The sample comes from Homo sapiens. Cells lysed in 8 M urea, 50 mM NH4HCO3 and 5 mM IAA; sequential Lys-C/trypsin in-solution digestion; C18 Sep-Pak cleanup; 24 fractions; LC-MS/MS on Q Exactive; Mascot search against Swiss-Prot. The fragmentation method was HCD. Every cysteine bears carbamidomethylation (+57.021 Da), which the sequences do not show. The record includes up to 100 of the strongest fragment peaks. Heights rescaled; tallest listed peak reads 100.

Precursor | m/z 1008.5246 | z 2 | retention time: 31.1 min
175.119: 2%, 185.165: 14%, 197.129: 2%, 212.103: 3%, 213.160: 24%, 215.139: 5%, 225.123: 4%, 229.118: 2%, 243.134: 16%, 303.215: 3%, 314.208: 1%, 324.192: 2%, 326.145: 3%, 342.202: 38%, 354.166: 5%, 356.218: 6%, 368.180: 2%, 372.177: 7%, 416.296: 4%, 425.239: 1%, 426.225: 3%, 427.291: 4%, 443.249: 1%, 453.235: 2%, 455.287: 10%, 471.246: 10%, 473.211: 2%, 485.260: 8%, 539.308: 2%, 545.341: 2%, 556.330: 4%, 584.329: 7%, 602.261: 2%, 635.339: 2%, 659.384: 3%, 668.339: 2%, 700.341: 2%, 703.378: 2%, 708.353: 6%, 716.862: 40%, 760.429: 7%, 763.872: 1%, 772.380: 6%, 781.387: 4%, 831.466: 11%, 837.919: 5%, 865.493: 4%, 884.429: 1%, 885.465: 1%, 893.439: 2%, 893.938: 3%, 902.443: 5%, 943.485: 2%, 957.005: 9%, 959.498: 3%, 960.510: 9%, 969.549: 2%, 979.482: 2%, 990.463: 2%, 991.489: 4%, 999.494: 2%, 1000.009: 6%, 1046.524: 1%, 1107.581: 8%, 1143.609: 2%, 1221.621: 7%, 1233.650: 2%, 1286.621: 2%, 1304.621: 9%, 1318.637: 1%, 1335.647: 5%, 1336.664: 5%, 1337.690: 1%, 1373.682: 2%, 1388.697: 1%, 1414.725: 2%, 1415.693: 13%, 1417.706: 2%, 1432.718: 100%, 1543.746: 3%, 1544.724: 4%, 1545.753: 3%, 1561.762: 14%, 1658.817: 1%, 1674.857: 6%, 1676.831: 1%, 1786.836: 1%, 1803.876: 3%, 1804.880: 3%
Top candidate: VLELEPNNFEATNELRK
Confidence: 99%
Mass error: +1.1 ppm
Explained intensity: 82%
Taxon: Homo sapiens
Precursor neutral mass: 2015.035 Da
Residues whose order the peaks leave open: V1-L2, R16-K17
Ion assignments: 1432.72 is y12+; 716.86 is y12++; 342.20 is b3+; 213.16 is b2+; 243.13 is int LE; 1561.76 is y13+; 185.17 is a2+; 1415.69 is y12-NH3+; 831.47 is y7+; 455.29 is b4+; 960.51 is y8+; 485.26 is int LELE; 1107.58 is y9+; 584.33 is b5+; 760.43 is y6+; 372.18 is int ELE; 1221.62 is y10+; 1674.86 is y14+; 356.22 is int LEL; 708.35 is y12-NH3++; 772.38 is y13-H2O++; 1000.01 is precursor-NH3++; 902.44 is y15++; 837.92 is y14++; 354.17 is int ELE-H2O; 215.14 is int LE-CO; 1335.65 is y11+; 427.29 is a4+; 416.30 is y3+; 1544.72 is y13-NH3+; 225.12 is int LE-H2O; 781.39 is y13++; 556.33 is a5+; 659.38 is y5+; 1804.88 is y15+ isotope; 326.15 is int PNN; 212.10 is int PN; 893.94 is y15-NH3++; 303.22 is y2+; 1543.75 is y13-H2O+; 1803.88 is y15+; 893.44 is y15-H2O++; 943.49 is y8-NH3+; 1414.73 is y12-H2O+; 324.19 is b3-H2O+; 545.34 is y4+; 668.34 is y11++; 473.21 is int PNNF; 1786.84 is y15-NH3+; 1318.64 is y11-NH3+; 314.21 is a3+